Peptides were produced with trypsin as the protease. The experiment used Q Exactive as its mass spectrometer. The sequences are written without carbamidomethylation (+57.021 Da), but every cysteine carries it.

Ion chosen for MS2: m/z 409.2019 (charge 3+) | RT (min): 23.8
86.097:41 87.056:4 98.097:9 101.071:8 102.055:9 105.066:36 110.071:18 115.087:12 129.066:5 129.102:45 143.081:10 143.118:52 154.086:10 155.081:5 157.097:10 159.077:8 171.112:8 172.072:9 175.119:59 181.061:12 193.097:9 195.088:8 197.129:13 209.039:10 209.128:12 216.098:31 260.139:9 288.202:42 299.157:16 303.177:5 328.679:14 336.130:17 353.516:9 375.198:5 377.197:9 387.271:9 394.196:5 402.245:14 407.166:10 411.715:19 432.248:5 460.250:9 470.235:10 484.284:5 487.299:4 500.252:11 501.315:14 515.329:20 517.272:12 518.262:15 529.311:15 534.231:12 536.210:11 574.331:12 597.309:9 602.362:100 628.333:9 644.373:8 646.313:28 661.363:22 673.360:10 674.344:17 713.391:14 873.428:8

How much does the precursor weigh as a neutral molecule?
(m/z − 1.00728) × 3 = 1224.584 Da.

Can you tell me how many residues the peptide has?
The peptide has 11 residues.

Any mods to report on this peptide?
The answer is no.

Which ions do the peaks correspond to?
86.097 [Imm-L/I] | 87.056 [Imm-N] | 101.071 [a1] | 102.055 [Imm-E] | 110.071 [Imm-H] | 175.119 [y1] | 216.098 [b2] | 288.202 [y2] | 336.130 [b3-17] | 387.271 [y3] | 407.166 [b4-17] | 484.284 [y4-17] | 501.315 [y4] | 536.210 [b5-17] | 673.360 [y6]

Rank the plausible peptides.
QSHAEGDNVLR
Assignment confidence: 0.99

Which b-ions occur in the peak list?
b2.

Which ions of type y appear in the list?
y1, y2, y3, y4 and y6.